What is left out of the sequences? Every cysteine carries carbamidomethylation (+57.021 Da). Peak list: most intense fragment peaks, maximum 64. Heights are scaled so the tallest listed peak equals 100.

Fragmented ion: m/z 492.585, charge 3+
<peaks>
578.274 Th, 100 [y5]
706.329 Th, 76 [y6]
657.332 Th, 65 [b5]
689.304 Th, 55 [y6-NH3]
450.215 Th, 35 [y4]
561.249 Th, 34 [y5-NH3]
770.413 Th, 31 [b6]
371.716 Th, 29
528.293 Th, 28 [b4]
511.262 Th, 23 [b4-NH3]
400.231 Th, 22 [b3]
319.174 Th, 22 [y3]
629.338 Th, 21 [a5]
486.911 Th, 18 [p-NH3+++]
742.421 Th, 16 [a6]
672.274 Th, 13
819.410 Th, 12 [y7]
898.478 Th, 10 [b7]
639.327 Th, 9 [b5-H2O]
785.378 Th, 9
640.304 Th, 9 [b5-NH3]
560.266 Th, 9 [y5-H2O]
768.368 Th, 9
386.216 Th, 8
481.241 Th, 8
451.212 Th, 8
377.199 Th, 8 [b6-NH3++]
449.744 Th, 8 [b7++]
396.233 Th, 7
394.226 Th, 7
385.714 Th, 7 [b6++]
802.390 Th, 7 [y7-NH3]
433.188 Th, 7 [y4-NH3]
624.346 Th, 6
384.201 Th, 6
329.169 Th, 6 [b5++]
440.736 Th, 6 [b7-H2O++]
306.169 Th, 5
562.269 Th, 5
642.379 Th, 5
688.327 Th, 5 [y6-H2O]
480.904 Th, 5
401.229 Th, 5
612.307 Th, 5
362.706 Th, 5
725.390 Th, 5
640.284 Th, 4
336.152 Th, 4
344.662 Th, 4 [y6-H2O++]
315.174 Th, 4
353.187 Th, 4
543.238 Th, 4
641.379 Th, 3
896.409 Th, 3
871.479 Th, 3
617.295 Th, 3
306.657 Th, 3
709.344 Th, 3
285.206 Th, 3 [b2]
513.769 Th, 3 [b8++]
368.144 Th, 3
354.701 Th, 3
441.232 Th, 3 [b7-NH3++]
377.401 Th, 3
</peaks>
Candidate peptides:
1) RKDQEIQQMSGR (prob. 0.99)
Calculated monoisotopic mass: 1474.7311 Da | Intensity explained: 77% | Bond coverage: 8 of 11 | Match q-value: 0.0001 | Observed mass: 1474.733 Da | Order not shown by the fragments: R1-K2, S10-R12

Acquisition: The sample material stems from Adineta vaga. Recorded for this sample: material: whole animal soluble protein extract. Digest: trypsin. MS/MS acquired on timsTOF Pro.